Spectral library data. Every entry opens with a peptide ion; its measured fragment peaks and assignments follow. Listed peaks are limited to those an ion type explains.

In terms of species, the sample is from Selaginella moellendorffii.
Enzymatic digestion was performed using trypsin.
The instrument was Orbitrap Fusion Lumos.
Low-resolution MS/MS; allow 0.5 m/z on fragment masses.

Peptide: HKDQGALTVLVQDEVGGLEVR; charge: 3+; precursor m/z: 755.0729
x=573.5 | RelativeIntensity=4497 | label=y5
x=582.2 | RelativeIntensity=4181 | label=b11++
x=630.5 | RelativeIntensity=9759 | label=y6
x=631.6 | RelativeIntensity=3938 | label=y6 isotope
x=703.6 | RelativeIntensity=6986 | label=b13++
x=768.3 | RelativeIntensity=6608 | label=b14++
x=817.9 | RelativeIntensity=10000 | label=b15++
x=849.8 | RelativeIntensity=4071 | label=y16++
x=858.6 | RelativeIntensity=3740 | label=y8
x=931.4 | RelativeIntensity=5533 | label=b18++
x=973.8 | RelativeIntensity=6182 | label=y9
x=996.0 | RelativeIntensity=6053 | label=b19++
x=1045.5 | RelativeIntensity=4215 | label=b20++
x=1101.8 | RelativeIntensity=5623 | label=y10
ID confidence: 99%